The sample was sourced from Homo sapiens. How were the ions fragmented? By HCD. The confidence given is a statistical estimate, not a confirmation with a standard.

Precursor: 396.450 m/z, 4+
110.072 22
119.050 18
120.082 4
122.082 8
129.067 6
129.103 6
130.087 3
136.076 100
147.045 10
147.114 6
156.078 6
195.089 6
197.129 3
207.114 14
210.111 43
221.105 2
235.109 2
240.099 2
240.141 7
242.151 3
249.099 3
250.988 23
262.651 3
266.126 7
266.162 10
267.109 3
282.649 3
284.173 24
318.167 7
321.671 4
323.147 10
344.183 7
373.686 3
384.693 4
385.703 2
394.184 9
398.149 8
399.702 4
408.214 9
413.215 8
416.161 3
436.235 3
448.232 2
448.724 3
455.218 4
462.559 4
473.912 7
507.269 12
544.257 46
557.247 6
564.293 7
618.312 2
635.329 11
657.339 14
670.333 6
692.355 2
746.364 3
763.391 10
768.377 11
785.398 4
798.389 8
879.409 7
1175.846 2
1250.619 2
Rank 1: YAGHQLQQIMEHK
Estimated confidence: 0.90
Alternatives: -
Formula: C69H107N21O20S
From protein: Snurportin-1 (SNUPN, O95149)
Order not fixed by the main ion series: G3-Q5
Assignments: Imm-Y (136.076), y4+ (544.257), y2+ (284.173), Imm-H (110.072), y3++ (207.114), y5+ (657.339), internal HQLQ (507.269), y6-NH3+ (768.377), y2-H2O+ (266.162), internal GHQ (323.147), internal AGHQ (394.184), internal MEH (398.149), y3+ (413.215), b7+ (798.389), internal HQ (266.126), y12+++ (473.912), y1-H2O+ (129.103), b5+ (557.247), y1+ (147.114), internal GH (195.089), internal AG (129.067), b6+ (670.333), y6-NH3++ (384.693), y6+ (785.398), b8-NH3++ (455.218), b7++ (399.702), internal EH (267.109), y1-NH3+ (130.087), internal EH-H2O (249.099), internal GHQL (436.235), internal QL (242.151), y7-NH3++ (448.724), b2+ (235.109), y7-H2O++ (448.232)